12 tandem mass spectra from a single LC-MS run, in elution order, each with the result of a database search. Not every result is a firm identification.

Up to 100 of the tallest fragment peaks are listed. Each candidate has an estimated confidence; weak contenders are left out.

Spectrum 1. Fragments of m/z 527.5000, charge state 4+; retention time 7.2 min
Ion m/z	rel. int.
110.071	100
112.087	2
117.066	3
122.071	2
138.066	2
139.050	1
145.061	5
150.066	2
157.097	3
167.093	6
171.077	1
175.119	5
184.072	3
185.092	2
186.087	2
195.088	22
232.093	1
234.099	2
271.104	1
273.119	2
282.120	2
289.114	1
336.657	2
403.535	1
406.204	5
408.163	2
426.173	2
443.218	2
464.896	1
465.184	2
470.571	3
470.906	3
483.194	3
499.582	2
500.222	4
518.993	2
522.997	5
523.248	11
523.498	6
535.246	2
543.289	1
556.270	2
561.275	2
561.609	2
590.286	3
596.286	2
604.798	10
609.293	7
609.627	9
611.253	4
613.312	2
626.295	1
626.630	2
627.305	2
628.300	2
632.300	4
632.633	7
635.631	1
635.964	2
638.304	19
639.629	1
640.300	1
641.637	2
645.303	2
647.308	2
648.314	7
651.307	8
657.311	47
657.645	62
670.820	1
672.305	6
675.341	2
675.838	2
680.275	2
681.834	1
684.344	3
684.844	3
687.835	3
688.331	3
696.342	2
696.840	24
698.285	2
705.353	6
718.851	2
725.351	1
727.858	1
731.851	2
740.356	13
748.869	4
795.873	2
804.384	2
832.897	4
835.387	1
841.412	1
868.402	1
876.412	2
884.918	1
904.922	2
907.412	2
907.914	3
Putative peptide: HGSGSGQSPSPSRGRHESGSR
Est. probability: 99%
Mods: none | Explained intensity: 83% | Stretches of unproven order: P9-S10, P11-R13, G14-R15, S18-S20
Fragment annotation:
110.071,imm(H)
112.087,imm(R-NH3)
117.066,int. GS-CO
145.061,int. GS
157.097,int. SP-CO
167.093,a2
175.119,y1
185.092,int. SP
186.087,int. GQ
195.088,b2
232.093,int. SGS
273.119,int. SGQ
282.120,b3
289.114,int. GSGS
336.657,y6²⁺
406.204,y4
408.163,b5-H2O
426.173,b5
443.218,y8²⁺
465.184,b6-H2O
470.571,y13³⁺
470.906,y13³⁺ iso1
483.194,b6
499.582,y14³⁺
522.997,parent-H2O⁴⁺
523.248,parent-NH3⁴⁺
523.498,parent-NH3⁴⁺ iso1
535.246,y5
556.270,y10-NH3²⁺
561.275,y16³⁺
561.609,y16³⁺ iso1
590.286,y17³⁺
604.798,y11-NH3²⁺
609.293,y18³⁺
609.627,y18³⁺ iso1
611.253,b7
613.312,y11²⁺
638.304,y19³⁺
648.314,y12-NH3²⁺
657.311,y20³⁺
657.645,y20³⁺ iso1
672.305,y6
680.275,b8-H2O
696.342,y13-H2O²⁺
696.840,y13-NH3²⁺
698.285,b8
705.353,y13²⁺
740.356,y14-NH3²⁺
748.869,y14²⁺
804.384,y15-NH3²⁺
832.897,y16-NH3²⁺
841.412,y16²⁺
868.402,y8-NH3
876.412,y17-NH3²⁺
884.918,y17²⁺
904.922,y18-NH3²⁺

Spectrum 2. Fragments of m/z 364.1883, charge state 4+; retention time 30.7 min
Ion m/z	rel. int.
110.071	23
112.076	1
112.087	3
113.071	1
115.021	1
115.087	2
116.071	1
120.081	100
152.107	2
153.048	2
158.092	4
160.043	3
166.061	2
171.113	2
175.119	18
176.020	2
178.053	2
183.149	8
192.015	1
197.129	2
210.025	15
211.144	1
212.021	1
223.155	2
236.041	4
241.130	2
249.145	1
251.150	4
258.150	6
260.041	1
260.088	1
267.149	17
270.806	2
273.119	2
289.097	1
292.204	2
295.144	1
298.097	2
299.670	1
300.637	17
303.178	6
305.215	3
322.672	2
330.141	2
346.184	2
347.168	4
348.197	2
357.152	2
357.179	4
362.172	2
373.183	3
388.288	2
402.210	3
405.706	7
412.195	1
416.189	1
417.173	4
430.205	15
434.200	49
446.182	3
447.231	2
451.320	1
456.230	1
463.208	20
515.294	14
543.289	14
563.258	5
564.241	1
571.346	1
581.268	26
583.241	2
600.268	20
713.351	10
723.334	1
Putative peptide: TRDGLTPLHC[Carbamidomethyl]GAR
Est. probability: 99%
Mods: carbamidomethylation on C10 | Explained intensity: 39% | Stretches of unproven order: T1-D3, G11-A12
Fragment annotation:
110.071,imm(H)
112.087,imm(R-NH3)
158.092,y1-NH3
175.119,y1
241.130,b2-NH3
270.806,y7³⁺
289.097,int. C[Carbamidomethyl]GA
300.637,y5²⁺
303.178,y3
322.672,b6²⁺
357.179,y6²⁺
373.183,b3
402.210,a4
405.706,y7²⁺
412.195,b4-H2O
430.205,b4
446.182,y4-NH3
456.230,y8²⁺
463.208,y4
515.294,a5
543.289,b5
583.241,y5-NH3
600.268,y5
713.351,y6

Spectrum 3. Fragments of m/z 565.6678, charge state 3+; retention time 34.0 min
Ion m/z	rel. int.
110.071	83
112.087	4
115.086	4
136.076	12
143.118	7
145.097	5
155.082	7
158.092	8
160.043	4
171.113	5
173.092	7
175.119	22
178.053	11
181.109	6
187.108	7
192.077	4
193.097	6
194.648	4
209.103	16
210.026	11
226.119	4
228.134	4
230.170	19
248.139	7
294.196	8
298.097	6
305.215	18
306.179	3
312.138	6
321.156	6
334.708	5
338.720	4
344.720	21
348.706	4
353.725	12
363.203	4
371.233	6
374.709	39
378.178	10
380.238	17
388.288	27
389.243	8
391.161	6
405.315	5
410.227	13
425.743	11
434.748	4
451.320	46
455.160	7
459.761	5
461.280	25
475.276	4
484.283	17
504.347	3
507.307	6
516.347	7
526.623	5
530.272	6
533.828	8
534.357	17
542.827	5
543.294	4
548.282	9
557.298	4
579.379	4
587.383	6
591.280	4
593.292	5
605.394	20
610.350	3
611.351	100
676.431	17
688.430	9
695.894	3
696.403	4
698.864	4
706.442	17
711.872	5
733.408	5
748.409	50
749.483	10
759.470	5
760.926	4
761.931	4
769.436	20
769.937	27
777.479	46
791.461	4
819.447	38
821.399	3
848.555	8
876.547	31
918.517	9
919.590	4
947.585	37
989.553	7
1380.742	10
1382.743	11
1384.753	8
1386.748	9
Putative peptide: K[TMTpro]TATAVAHC[Carbamidomethyl]K[TMTpro]
Est. probability: 85%
Not ruled out: [TMTpro]-KTATAVAHC[Carbamidomethyl]K[TMTpro] (confidence 10%)
The doubt is over which residue is modified.
Mods: a TMTpro tag on K1, carbamidomethylation on C9 and a TMTpro tag on K10 | Explained intensity: 62% | Stretches of unproven order: K1-T2
Fragment annotation for the leading candidate:
110.071,imm(H)
143.118,int. AV-CO
145.097,int. TA-CO
155.082,int. TA-H2O
171.113,int. AV
173.092,int. TA
181.109,int. AH-CO
209.103,int. AH
294.196,b3-H2O²⁺
298.097,int. HC[Carbamidomethyl]
305.215,tag ion
306.179,y2²⁺
344.720,b4-H2O²⁺
353.725,b4²⁺
374.709,y3²⁺
380.238,b5-H2O²⁺
389.243,b5²⁺
405.315,a1
410.227,y4²⁺
451.320,y1
459.761,y5²⁺
516.347,b2-H2O
534.357,b2
542.827,b8²⁺
587.383,b3-H2O
605.394,b3
611.351,y2
688.430,b4-H2O
706.442,b4
748.409,y3
749.483,a5
759.470,b5-H2O
777.479,b5
819.447,y4
848.555,a6
876.547,b6
918.517,y5
919.590,a7
947.585,b7
989.553,y6

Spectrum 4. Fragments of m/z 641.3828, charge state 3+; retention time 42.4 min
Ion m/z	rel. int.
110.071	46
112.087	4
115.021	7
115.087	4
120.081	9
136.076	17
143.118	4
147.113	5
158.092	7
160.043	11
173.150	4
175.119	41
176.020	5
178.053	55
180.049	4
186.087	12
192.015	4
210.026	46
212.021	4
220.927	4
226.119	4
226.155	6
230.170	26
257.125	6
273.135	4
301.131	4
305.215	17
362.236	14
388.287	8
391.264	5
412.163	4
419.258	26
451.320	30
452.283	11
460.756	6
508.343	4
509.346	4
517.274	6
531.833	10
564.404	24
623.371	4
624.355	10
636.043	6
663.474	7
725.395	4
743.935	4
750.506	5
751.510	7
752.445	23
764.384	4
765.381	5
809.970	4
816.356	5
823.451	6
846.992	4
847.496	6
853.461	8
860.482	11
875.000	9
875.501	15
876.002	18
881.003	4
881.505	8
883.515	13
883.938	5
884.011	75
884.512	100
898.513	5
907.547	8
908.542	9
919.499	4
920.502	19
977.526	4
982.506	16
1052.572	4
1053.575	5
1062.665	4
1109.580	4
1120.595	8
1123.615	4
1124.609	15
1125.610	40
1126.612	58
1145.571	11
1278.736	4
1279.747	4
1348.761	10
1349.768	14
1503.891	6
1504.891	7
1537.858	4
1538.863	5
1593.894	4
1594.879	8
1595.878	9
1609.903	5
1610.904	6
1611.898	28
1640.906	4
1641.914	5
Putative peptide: NPK[TMTpro]TDK[TMTpro]LVNER
Est. probability: 35%
Not ruled out: other (confidence 65%)
Fragment annotation:
112.087,imm(R-NH3)
158.092,y1-NH3
175.119,y1
305.215,tag ion
517.274,y4
531.833,y6²⁺
860.482,b5
1062.665,y6
1278.736,y8
1279.747,y8 iso1

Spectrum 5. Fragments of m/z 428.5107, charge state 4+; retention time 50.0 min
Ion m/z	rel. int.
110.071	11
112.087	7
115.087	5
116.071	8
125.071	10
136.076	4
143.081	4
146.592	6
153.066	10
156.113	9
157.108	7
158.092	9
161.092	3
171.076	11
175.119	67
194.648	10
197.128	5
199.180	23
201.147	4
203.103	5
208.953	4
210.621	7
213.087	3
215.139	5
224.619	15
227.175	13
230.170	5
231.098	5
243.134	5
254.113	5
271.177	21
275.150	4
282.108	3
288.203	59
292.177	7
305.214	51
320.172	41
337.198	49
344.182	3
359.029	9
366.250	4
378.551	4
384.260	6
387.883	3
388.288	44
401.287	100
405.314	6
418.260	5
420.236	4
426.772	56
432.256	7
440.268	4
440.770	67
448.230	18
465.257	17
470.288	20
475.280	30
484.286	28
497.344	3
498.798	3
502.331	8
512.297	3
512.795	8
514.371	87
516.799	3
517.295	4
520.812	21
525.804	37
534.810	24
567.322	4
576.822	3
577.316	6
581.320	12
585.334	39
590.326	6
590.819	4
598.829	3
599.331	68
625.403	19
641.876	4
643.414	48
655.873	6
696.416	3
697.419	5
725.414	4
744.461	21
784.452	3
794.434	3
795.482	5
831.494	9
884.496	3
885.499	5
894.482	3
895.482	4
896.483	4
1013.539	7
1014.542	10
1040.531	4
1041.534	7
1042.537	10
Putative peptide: RYQK[TMTpro]STELLIR
Est. probability: 99%
Mods: a TMTpro tag on K4 | Explained intensity: 64% | Stretches of unproven order: R1-Y2
Fragment annotation:
112.087,imm(R-NH3)
136.076,imm(Y)
157.108,y1-H2O
158.092,y1-NH3
175.119,y1
199.180,int. LL-CO
201.147,y3²⁺
203.103,int. TE-CO
213.087,int. TE-H2O
215.139,int. EL-CO
224.619,b3²⁺
227.175,int. LL
231.098,int. TE
243.134,int. EL
271.177,y2-NH3
288.203,y2
292.177,a2
305.214,tag ion
320.172,b2
344.182,int. TEL
384.260,y3-NH3
401.287,y3
420.236,a3
432.256,b4-NH3²⁺
440.770,b4²⁺
448.230,b3
475.280,b9³⁺
484.286,b5²⁺
497.344,y4-NH3
514.371,y4
525.804,b6-H2O²⁺
534.810,b6²⁺
590.326,b7-H2O²⁺
590.819,b7-NH3²⁺
599.331,b7²⁺
625.403,y5-H2O
643.414,y5
655.873,b8²⁺
744.461,y6
831.494,y7

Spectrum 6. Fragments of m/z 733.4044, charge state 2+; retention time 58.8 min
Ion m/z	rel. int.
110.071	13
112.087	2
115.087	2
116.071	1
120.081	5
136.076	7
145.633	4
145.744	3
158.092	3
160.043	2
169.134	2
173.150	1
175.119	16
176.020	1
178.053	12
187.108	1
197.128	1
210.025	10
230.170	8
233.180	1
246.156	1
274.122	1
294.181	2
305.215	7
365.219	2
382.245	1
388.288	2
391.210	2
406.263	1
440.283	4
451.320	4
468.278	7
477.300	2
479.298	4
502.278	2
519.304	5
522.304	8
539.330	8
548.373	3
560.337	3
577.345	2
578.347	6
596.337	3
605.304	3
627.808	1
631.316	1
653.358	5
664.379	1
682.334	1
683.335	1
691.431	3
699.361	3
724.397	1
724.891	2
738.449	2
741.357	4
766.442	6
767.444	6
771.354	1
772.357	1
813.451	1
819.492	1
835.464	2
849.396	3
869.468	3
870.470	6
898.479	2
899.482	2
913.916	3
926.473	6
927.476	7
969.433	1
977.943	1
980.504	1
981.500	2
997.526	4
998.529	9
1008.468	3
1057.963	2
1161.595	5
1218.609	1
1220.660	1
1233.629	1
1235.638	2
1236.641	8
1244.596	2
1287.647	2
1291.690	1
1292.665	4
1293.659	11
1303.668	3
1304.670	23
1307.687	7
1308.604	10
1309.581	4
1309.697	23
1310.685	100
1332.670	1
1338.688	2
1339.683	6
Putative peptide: [TMTpro]-YQGIC[Carbamidomethyl]PPVAR as its M+1 isotope
Est. probability: 99%
Mods: a TMTpro tag on the N-terminus and carbamidomethylation on C5 | Explained intensity: 27% | Stretches of unproven order: P6-V8
Fragment annotation:
112.087,imm(R-NH3)
136.076,imm(Y)
158.092,y1-NH3
175.119,y1
246.156,y2
305.215,tag ion
440.283,a1
468.278,b1
522.304,y5-NH3
539.330,y5
596.337,b2
653.358,b3
682.334,y6-NH3
683.335,y6-NH3 iso1
699.361,y6
738.449,a4
766.442,b4
767.444,b4 iso1
869.468,y8
870.470,y8 iso1
898.479,a5
899.482,a5 iso1
926.473,b5
927.476,b5 iso1
980.504,y9-NH3
981.500,y9-NH3 iso1
997.526,y9
998.529,y9 iso1

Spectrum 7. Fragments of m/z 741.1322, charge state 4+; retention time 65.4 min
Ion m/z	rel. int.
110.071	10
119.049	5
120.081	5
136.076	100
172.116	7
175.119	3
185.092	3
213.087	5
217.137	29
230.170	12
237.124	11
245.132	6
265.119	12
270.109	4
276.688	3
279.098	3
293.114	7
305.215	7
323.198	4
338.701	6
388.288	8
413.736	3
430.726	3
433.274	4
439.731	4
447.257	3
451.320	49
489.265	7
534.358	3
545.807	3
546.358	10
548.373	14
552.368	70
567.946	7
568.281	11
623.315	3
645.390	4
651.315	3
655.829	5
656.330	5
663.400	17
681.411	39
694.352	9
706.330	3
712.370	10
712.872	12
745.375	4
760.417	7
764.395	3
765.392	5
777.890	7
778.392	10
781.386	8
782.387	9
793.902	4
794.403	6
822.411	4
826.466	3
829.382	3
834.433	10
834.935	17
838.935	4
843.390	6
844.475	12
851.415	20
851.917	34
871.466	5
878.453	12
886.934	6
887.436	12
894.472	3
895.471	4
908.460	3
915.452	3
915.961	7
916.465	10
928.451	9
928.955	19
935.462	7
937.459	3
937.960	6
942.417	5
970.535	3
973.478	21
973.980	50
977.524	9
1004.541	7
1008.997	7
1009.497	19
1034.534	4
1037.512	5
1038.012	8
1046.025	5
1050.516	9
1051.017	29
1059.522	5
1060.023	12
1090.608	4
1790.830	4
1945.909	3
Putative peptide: MLPDK[TMTpro]DC[Carbamidomethyl]RYALYDATYETK[TMTpro]
Est. probability: 99%
Mods: a TMTpro tag on K5, carbamidomethylation on C7 and a TMTpro tag on K19 | Explained intensity: 51% | Stretches of unproven order: M1-L2, P3-D6, C7-A10
Fragment annotation:
136.076,imm(Y)
185.092,int. PD-CO
213.087,int. PD
217.137,a2
237.124,int. TY-CO
245.132,b2
265.119,int. TY
276.688,y2²⁺
279.098,int. YD
293.114,int. YE
305.215,tag ion
413.736,y4-H2O²⁺
451.320,y1
534.358,y2-H2O
552.368,y2
645.390,int. PDK[TMTpro]
663.400,y3-H2O
681.411,y3
760.417,int. PDK[TMTpro]D
777.890,b10²⁺
778.392,b10²⁺ iso1
826.466,y4-H2O
834.433,b11²⁺
834.935,b11²⁺ iso1
844.475,y4
915.961,b12²⁺
916.465,b12²⁺ iso1
973.478,b13²⁺
1004.541,b6
1008.997,b14²⁺
1050.516,b15-H2O²⁺
1051.017,b15-NH3²⁺
1059.522,b15²⁺

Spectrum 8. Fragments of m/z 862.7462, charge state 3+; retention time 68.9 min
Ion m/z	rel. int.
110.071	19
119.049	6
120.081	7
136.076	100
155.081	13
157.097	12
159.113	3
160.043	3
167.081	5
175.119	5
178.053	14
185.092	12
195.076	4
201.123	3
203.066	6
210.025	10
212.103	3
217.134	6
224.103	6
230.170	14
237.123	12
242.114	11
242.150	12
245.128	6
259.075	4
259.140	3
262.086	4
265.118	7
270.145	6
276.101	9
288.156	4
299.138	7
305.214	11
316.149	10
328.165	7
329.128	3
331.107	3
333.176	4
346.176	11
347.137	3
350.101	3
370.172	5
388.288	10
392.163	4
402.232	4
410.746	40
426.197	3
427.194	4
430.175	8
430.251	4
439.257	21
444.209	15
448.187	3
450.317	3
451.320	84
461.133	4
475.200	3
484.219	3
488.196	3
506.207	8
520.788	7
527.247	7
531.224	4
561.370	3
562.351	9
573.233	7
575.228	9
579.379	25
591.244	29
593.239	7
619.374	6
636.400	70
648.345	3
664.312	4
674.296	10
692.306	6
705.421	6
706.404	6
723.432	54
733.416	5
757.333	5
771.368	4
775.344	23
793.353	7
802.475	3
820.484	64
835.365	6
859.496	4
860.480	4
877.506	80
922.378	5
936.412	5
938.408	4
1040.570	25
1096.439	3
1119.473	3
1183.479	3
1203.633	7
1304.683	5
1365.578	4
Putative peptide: SDIQM[Oxidation]PFTC[Carbamidomethyl]SVTYYGPSGQK[TMTpro]
Est. probability: 99%
Mods: oxidation on M5, carbamidomethylation on C9 and a TMTpro tag on K20 | Explained intensity: 80% | Stretches of unproven order: S1-D2, P6-F7
Fragment annotation:
120.081,imm(F)
136.076,imm(Y)
155.081,int. GP
157.097,int. PS-CO
167.081,int. PS-H2O
185.092,int. PS
201.123,int. VT
203.066,b2
217.134,int. PF-CO
224.103,int. GPS-H2O
237.123,int. TY-CO
242.114,int. GPS
242.150,int. IQ
245.128,int. PF
262.086,int. TC[Carbamidomethyl]
265.118,int. TY
276.101,int. QM[Oxidation]
288.156,a3
305.214,tag ion
316.149,b3
328.165,int. PFT-H2O
329.128,int. C[Carbamidomethyl]SV-H2O
346.176,int. PFT
347.137,int. C[Carbamidomethyl]SV
370.172,int. PSGQ
392.163,int. M[Oxidation]PF
402.232,y5-NH3²⁺
410.746,y5²⁺
426.197,b4-H2O
430.251,y6-H2O²⁺
439.257,y6²⁺
444.209,b4
448.187,int. TC[Carbamidomethyl]SV
451.320,y1
506.207,int. PFTC[Carbamidomethyl]
520.788,y7²⁺
527.247,b5-CH4SO
561.370,y2-H2O
562.351,y2-NH3
573.233,b5-H2O
579.379,y2
591.244,b5
593.239,int. PFTC[Carbamidomethyl]S
619.374,y3-NH3
636.400,y3
692.306,int. PFTC[Carbamidomethyl]SV
705.421,y4-H2O
706.404,y4-NH3
723.432,y4
771.368,b7-CH4SO
802.475,y5-H2O
820.484,y5
835.365,b7
859.496,y6-H2O
860.480,y6-NH3
877.506,y6
936.412,b8
1040.570,y7
1096.439,b9
1119.473,b10-CH4SO
1183.479,b10
1203.633,y8
1304.683,y9
1365.578,b12-H2O

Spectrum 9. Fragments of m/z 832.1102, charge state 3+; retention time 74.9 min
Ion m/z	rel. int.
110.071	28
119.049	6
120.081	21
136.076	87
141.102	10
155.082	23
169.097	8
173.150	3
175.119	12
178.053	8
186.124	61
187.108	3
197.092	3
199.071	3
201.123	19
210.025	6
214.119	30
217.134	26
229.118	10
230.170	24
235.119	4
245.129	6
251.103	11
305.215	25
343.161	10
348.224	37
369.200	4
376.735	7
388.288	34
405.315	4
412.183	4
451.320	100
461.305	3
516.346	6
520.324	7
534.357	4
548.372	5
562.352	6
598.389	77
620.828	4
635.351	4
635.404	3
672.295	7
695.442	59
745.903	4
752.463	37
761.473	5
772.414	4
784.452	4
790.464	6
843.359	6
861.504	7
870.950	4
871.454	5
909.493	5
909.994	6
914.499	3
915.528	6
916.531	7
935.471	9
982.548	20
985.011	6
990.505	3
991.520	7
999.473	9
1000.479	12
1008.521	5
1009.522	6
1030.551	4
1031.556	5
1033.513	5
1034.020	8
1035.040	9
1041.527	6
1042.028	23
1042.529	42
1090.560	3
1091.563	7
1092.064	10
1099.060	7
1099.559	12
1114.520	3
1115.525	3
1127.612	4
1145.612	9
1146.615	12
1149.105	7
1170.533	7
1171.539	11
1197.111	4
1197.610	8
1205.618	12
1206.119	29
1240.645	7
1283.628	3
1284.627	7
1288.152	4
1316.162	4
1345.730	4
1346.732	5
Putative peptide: DIEK[TMTpro]AC[Carbamidomethyl]QSIYPLHDVFVR
Est. probability: 85%
Not ruled out: other (confidence 15%)
Mods: a TMTpro tag on K4 and carbamidomethylation on C6 | Explained intensity: 22% | Stretches of unproven order: D1-I2, E3-K4, C6-Q7, S8-I9, P11-L12, V15-V17
Fragment annotation:
110.071,imm(H)
120.081,imm(F)
136.076,imm(Y)
175.119,y1
201.123,a2
229.118,b2
305.215,tag ion
520.324,y4
635.351,y5
772.414,y6
790.464,b4
861.504,b5
982.548,y8
1145.612,y9
1146.615,y9 iso1
1345.730,y11
1346.732,y11 iso1

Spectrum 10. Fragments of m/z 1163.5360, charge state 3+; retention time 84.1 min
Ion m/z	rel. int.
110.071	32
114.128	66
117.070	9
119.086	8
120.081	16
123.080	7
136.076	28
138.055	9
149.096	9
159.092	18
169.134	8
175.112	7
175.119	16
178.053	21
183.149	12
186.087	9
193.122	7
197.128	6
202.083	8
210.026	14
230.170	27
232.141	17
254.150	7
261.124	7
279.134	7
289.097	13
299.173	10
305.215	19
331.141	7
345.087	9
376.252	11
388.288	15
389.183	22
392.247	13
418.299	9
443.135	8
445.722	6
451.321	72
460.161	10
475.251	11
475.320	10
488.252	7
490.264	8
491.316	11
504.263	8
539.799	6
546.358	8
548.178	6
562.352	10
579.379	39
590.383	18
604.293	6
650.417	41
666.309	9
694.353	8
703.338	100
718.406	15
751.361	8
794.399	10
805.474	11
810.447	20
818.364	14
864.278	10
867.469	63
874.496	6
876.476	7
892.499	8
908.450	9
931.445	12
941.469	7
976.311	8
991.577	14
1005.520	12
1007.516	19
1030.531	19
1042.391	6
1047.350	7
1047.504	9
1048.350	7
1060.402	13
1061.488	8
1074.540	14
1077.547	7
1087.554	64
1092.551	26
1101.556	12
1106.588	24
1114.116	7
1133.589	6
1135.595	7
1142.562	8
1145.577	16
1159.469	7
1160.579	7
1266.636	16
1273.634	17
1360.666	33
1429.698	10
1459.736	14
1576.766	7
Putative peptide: DSC[Carbamidomethyl]QGDSGGPVVC[Carbamidomethyl]NGQLQGIVSWGYGC[Carbamidomethyl]AQK[TMTpro]
Est. probability: 90%
Mods: carbamidomethylation on C3, carbamidomethylation on C13, carbamidomethylation on C27 and a TMTpro tag on K30 | Explained intensity: 37% | Stretches of unproven order: D1-G5, D6-G9, P10-V11, C13-I20
Fragment annotation:
136.076,imm(Y)
159.092,imm(W)
202.083,int. SGG
254.150,int. GPV
289.097,int. GC[Carbamidomethyl]A
299.173,int. GQL
305.215,tag ion
331.141,int. SWG
345.087,b3-H2O
451.321,y1
460.161,int. C[Carbamidomethyl]NGQ
548.178,b5
562.352,y2-NH3
579.379,y2
650.417,y3
810.447,y4
864.278,b9
867.469,y5
1030.531,y6
1042.391,b11-H2O
1060.402,b11
1087.554,y7
1159.469,b12
1273.634,y8
1360.666,y9
1459.736,y10

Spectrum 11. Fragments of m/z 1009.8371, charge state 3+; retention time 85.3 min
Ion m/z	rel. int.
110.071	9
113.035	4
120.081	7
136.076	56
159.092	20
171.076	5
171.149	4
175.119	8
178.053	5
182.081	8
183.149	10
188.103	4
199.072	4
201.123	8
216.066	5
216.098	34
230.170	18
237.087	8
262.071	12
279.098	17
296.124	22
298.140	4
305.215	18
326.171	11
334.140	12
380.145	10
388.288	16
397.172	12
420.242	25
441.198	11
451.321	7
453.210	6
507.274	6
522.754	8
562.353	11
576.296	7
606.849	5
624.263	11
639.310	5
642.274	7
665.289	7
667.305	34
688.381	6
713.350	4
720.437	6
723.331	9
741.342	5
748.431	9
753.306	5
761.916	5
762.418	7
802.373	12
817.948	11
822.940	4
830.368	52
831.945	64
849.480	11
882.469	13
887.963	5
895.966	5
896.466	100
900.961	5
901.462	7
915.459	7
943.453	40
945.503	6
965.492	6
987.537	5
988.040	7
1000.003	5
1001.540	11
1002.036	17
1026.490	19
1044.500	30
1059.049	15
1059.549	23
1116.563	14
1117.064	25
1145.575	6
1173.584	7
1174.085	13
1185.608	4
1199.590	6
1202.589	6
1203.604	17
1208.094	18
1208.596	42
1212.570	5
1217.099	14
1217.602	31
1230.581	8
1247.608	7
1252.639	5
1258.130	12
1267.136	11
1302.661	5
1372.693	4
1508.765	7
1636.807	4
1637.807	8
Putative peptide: [TMTpro]-DSC[Carbamidomethyl]YLTWK[TMTpro]EPLDDGGSVVTNY
Est. probability: 99%
Mods: a TMTpro tag on the N-terminus, carbamidomethylation on C3 and a TMTpro tag on K8 | Explained intensity: 70% | Cleavage: one end was not made by the enzyme | Stretches of unproven order: P10-L11
Fragment annotation:
136.076,imm(Y)
159.092,imm(W)
182.081,y1
188.103,int. TN-CO
201.123,int. VT
216.098,int. TN
279.098,y2-NH3
296.124,y2
305.215,tag ion
326.171,int. PLD
380.145,y3-NH3
397.172,y3
420.242,b1
441.198,int. PLDD
507.274,b2
562.353,int. K[TMTpro]E
639.310,a3
667.305,b3
720.437,int. TWK[TMTpro]
748.431,int. WK[TMTpro]E
802.373,a4
822.940,b8-H2O²⁺
830.368,b4
831.945,b8²⁺
849.480,int. TWK[TMTpro]E
896.466,b9²⁺
915.459,a5
943.453,b5
1001.540,b11²⁺
1002.036,b11²⁺ iso1
1026.490,b6-H2O
1044.500,b6
1059.049,b12²⁺
1059.549,b12²⁺ iso1
1116.563,b13²⁺
1117.064,b13²⁺ iso1
1173.584,b15²⁺
1174.085,b15²⁺ iso1
1202.589,a7
1208.094,b16-H2O²⁺
1208.596,b16-NH3²⁺
1212.570,b7-H2O
1217.099,b16²⁺
1217.602,b16²⁺ iso1
1230.581,b7
1258.130,b17-NH3²⁺

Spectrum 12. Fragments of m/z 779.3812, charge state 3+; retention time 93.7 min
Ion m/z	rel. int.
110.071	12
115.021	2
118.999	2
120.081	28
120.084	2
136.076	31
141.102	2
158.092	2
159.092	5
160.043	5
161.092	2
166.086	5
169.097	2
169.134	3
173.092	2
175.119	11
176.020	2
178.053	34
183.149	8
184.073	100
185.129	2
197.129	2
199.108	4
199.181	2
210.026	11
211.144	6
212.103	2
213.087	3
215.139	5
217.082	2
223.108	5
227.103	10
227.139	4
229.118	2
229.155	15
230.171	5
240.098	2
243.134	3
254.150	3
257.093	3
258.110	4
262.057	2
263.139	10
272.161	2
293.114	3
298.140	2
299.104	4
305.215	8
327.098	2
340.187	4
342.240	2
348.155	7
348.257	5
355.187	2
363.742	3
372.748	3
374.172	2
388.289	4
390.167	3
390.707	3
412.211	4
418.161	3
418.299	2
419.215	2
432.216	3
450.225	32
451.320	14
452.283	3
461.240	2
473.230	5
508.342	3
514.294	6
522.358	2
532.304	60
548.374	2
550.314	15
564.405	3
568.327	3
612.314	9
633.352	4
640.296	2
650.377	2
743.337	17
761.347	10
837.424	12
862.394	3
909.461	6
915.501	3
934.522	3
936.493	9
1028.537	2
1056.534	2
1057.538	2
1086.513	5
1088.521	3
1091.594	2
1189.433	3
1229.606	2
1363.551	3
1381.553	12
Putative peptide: [TMTpro]-FC[Carbamidomethyl]PAGVYEFVPLEQGDGF
Est. probability: 85%
Not ruled out: other (confidence 15%)
Mods: a TMTpro tag on the N-terminus and carbamidomethylation on C2 | Explained intensity: 16% | Cleavage: one end was not made by the enzyme | Stretches of unproven order: P3-G5, Y7-V10, P11-D16
Fragment annotation:
120.081,imm(F)
136.076,imm(Y)
166.086,y1
223.108,y2
305.215,tag ion
452.283,b1
612.314,b2
837.424,b5
862.394,y8
936.493,b6

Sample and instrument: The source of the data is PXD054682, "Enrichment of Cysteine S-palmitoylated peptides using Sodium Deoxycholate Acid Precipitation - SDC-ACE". Organisms in this study: Acyrthosiphon pisum and Mus musculus. Recorded for this sample: material: tissue membrane protein fraction (pooled TMT mix of six tissues); tmt channels: kidney, heart, brain, liver, brown adipose tissue, white adipose tissue (2 replicates each), tissue mixture; extract: SDC-ACE enriched de-palmitoylated peptides; method: TMTpro labelling, high pH RP fractionation, Orbitrap Exploris 480, HCD; fraction: high pH fraction 05. Enzymatic digestion was performed using trypsin. Tandem mass spectra were obtained by HCD.